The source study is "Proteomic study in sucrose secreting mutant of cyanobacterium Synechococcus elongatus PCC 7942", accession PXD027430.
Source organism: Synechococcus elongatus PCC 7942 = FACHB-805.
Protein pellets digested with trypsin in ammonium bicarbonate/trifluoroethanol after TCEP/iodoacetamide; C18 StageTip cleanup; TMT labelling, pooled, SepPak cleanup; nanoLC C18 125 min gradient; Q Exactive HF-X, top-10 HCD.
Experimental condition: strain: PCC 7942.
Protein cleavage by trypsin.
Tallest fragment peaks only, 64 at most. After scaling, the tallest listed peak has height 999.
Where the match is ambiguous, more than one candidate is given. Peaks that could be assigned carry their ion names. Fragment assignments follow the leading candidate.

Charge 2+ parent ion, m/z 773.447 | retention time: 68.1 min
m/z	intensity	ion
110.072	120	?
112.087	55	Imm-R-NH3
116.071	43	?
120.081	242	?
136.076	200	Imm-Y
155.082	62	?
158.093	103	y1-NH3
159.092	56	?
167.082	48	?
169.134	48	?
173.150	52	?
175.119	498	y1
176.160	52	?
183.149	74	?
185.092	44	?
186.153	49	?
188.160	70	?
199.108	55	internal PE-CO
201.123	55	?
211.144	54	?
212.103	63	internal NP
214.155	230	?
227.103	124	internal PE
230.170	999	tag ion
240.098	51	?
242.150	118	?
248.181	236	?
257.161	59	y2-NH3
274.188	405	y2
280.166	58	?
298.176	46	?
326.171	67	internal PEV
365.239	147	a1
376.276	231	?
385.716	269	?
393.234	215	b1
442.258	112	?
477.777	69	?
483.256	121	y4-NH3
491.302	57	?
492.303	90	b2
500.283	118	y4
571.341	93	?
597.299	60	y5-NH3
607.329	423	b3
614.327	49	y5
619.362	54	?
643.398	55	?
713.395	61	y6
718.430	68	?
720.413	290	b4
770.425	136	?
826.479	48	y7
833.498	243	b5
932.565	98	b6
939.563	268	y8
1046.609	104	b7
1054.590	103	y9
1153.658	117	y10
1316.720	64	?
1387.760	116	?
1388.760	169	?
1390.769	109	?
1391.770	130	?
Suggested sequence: [TMT6plex]-YVDLIVNPEVR [confident, 99%]
Modified residues: a TMT 6/10/11-plex tag on the N-terminus | Formula: C68[13C]4H117N16[15N]O20 | Intensity explained: 59% | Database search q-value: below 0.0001 | Species: Synechococcus elongatus | Observed mass: 1544.879 Da | Order not shown by the fragments: P8-E9